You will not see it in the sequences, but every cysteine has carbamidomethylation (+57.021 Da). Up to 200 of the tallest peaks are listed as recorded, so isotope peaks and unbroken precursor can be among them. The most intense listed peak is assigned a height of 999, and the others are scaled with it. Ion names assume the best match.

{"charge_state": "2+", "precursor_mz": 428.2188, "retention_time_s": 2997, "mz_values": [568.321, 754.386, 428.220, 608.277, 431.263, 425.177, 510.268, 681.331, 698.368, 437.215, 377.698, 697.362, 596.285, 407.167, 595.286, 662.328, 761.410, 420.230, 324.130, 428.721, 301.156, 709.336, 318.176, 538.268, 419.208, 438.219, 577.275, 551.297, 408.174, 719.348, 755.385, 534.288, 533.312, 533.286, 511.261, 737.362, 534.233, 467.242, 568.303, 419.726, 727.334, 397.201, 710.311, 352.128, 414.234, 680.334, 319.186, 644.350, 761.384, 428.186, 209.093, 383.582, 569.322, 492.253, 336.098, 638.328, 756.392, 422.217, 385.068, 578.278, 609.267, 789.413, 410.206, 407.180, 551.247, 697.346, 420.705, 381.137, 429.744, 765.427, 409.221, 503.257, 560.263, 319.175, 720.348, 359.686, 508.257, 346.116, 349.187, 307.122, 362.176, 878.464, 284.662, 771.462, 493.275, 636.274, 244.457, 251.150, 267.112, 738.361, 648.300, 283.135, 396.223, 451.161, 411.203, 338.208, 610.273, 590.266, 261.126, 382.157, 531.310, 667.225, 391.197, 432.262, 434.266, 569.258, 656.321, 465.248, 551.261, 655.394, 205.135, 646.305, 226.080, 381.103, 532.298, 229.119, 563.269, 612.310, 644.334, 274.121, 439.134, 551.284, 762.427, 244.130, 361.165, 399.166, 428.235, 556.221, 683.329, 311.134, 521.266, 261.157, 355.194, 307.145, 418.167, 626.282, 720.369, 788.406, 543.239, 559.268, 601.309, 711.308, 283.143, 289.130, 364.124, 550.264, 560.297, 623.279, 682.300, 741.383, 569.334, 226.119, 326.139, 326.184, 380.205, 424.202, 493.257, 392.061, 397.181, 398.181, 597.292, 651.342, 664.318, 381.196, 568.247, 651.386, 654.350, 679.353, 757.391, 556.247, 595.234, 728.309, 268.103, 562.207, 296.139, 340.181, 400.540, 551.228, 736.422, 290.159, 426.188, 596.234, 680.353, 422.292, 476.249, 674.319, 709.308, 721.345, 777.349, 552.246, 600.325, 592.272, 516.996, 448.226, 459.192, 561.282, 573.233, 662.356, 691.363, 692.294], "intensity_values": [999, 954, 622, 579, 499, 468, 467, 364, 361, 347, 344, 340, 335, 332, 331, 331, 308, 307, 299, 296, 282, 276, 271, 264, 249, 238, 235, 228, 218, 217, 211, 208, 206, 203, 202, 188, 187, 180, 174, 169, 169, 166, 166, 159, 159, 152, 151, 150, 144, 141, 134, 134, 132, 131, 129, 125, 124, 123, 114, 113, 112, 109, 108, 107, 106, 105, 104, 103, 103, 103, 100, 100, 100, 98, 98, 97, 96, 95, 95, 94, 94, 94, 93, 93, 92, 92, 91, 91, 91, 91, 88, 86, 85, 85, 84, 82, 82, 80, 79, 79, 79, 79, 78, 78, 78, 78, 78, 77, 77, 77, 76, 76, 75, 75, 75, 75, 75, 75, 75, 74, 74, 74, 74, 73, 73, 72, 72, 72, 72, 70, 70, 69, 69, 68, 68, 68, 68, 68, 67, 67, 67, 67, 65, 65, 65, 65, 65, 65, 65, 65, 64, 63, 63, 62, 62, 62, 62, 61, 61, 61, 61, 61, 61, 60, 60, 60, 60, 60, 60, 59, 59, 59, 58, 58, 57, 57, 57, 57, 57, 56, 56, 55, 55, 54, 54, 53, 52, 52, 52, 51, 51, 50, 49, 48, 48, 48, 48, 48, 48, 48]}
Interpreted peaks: 261.157 y2 +NK | 318.176 y3 +G | 431.263 y4 +L | 568.321 y5 +H | 284.662 y5++ | 697.362 y6 +E | 349.187 y6++ | 754.386 y7 +G | 377.698 y7++ | 425.177 b4 | 538.268 b5 +L | 595.286 b6 +G | 709.336 b7 +N | 244.130 y2-NH3 | 301.156 y3-NH3 | 414.234 y4-NH3 | 551.297 y5-NH3 | 679.353 y6-H2O | 680.334 y6-NH3 | 340.181 y6-H2O++ | 737.362 y7-NH3 | 407.167 b4-H2O | 577.275 b6-H2O | 692.294 b7-NH3 | 510.268 a5 | 681.331 a7 | 419.208 precursor-H2O++ | 428.220 precursor++ | 324.130 int. GEH | 422.217 int. HLGN | 437.215 int. GEHL | 428.721 precursor++ isotope | 432.262 y4 isotope | 569.322 y5 isotope | 578.278 b6-H2O isotope | 738.361 y7-NH3 isotope | 755.385 y7 isotope | 756.392 y7 2nd isotope | 757.391 y7 3rd isotope
Sequence: TGEHLGNK (confidence 0.99)
Mods: none | Calculated mass: 854.4246 Da | Share of listed intensity explained: 40% | Bond coverage: 7 of 7

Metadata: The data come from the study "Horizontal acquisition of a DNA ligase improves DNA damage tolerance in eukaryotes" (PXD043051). The material is from Adineta vaga. Conditions of this sample: material: whole animal soluble protein extract. Peptides were generated by digestion with trypsin. Instrument used: timsTOF Pro.